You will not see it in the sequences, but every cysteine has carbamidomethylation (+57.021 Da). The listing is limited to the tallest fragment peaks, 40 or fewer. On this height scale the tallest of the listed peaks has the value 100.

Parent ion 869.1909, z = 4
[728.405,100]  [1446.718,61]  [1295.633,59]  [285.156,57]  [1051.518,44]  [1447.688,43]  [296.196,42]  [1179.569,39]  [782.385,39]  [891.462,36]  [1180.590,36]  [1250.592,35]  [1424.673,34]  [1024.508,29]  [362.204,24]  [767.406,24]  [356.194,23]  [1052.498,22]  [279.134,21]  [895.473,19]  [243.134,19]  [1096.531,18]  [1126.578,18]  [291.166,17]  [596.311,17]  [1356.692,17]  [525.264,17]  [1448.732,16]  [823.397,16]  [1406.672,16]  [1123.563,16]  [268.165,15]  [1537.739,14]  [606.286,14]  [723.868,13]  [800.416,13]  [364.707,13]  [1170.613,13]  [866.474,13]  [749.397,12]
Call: AVNAPLTVAGYTNVGTNTPSVPVAGACYPNLGTAR
Posterior probability: 0.60
Observed mass: 3472.734 Da
Annotated peaks: 268.165 is internal-PVA, 285.156 is b3, 296.196 is internal-VPV, 356.194 is b4, 364.707 is y7++, 723.868 is y14++, 728.405 is y7, 891.462 is y8, 1051.518 is y9, 1179.569 is y11, 1250.592 is y12, 1446.718 is y14

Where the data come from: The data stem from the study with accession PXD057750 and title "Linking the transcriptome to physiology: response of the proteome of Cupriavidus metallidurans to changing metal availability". Origin (species): Cupriavidus metallidurans CH34. Protein digestion was performed with trypsin. Instrument: Orbitrap Exploris 480; fragmentation: HCD.